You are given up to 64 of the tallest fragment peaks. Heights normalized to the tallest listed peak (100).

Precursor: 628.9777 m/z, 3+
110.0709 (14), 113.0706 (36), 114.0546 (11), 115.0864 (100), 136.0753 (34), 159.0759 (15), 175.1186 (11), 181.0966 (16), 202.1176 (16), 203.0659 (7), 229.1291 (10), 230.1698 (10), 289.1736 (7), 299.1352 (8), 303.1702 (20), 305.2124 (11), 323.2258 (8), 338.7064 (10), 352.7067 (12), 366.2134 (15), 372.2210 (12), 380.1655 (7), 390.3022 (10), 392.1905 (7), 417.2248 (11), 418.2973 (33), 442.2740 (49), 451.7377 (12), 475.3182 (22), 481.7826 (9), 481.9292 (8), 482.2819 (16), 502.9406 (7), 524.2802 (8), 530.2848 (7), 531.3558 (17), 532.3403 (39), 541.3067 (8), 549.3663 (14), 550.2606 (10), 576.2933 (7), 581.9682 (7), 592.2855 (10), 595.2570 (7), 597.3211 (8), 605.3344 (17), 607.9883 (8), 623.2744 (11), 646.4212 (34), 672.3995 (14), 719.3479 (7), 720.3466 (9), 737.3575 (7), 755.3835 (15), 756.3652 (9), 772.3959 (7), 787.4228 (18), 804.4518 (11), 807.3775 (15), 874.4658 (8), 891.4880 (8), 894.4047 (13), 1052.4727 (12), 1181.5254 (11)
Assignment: (tmtpro)-HYVESASSQSGC(cam)LR 99%
Modified residues: a TMTpro tag on the N-terminus and carbamidomethylation on C12
Chemical formula: C72[13C]7H126N22[15N]2O27S
Monoisotopic mass: 1883.9121 Da
Error: -0.4 ppm
Explained intensity: 28%
Bonds covered: 10 of 13
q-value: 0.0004
Protein match: N-terminal EF-hand calcium-binding protein 1 (NECAB1, Q8N987)
Organism: Homo sapiens
Precursor neutral mass: 1883.911 Da
Order not fixed by the main ion series: S5-A6, S10-G11, C12-L13
Assigned peaks:
| m/z | ion |
|---|---|
| 110.0709 | H immonium |
| 136.0753 | Y immonium |
| 175.1186 | y1 |
| 303.1702 | b2^2 |
| 305.2124 | whole tag |
| 352.7067 | b3^2 |
| 417.2248 | b4^2 |
| 442.2740 | b1 |
| 451.7377 | b5-H2O^2 |
| 592.2855 | y5 |
| 605.3344 | b2 |
| 719.3479 | b11^2 |
| 720.3466 | y6 |
| 807.3775 | y7 |
| 894.4047 | y8 |
| 1052.4727 | y10 |
| 1181.5254 | y11 |

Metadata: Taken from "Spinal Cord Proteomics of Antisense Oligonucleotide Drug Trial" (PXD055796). Species: Homo sapiens. Conditions of this sample: run type: fraction series; material: spinal cord tissue; extract: high-pH reversed-phase peptide fraction; fraction: 58. The digest was prepared with trypsin. These are HCD spectra acquired on Orbitrap Astral.